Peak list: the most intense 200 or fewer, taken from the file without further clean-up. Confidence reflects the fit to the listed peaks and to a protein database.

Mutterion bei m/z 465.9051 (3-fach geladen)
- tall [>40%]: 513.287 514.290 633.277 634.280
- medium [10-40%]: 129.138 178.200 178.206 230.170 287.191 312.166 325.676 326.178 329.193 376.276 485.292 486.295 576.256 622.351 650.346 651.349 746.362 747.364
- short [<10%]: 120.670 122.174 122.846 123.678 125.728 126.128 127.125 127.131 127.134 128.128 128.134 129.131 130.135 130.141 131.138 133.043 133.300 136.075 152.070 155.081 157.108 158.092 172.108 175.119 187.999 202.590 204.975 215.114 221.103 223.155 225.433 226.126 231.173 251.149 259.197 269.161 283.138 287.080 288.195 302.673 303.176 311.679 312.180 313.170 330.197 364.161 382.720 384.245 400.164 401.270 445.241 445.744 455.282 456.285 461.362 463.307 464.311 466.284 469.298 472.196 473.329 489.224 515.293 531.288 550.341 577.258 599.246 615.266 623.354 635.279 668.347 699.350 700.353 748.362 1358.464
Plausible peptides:
- (+229.16)-GPEHLGSC(+57.02)PGR (prob. 99%)
Molecular formula: C55[13C]4H95N18[15N]O18S; Calculated mass: 1394.6928 Da; Precursor error: +0.5 ppm; Matched intensity: 68%; Backbone bonds with an ion: 9 of 10; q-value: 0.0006; Protein match: Transferrin receptor protein 2 (Tfr2, Q9JKX3); Organism: Mus musculus; Measured neutral mass: 1394.693 Da
Labelled peaks: 513.29 b3, 514.29 b3 isotope, 633.28 y6, 485.29 a3, 312.17 y3-NH3, 325.68 b4++, 287.19 b1, 486.30 a3 isotope, 746.36 y7, 650.35 b4, 651.35 b4 isotope, 329.19 y3, 576.26 y5, 129.14 tag reporter, 230.17 intact tag, 622.35 a4, 175.12 y1, 128.13 tag reporter, 130.14 tag reporter, 126.13 tag reporter, 127.13 tag reporter, 313.17 y3-NH3 isotope, 623.35 a4 isotope, 128.13 tag reporter, 130.14 tag reporter, 577.26 y5 isotope, 384.25 b2, 515.29 b3 2nd isotope, 158.09 y1-NH3, 489.22 y4, 129.13 tag reporter, 288.20 b1 isotope, 155.08 internal-PG, 330.20 y3 isotope, 133.04 Imm-C(cam), 223.16 internal-HL-CO, 472.20 y4-NH3, 615.27 y6-H2O, 127.13 tag reporter, 251.15 internal-HL, 231.17 intact tag isotope, 445.24 b7-H2O++, 259.20 a1, 131.14 tag reporter, 215.11 y2-NH3, 157.11 y1-H2O, 364.16 internal-PEH, 127.13 tag reporter

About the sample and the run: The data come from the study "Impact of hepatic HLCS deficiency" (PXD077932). The sample under study is from Mus musculus. Digestion enzyme: trypsin. Acquired on Orbitrap Fusion Lumos with HCD.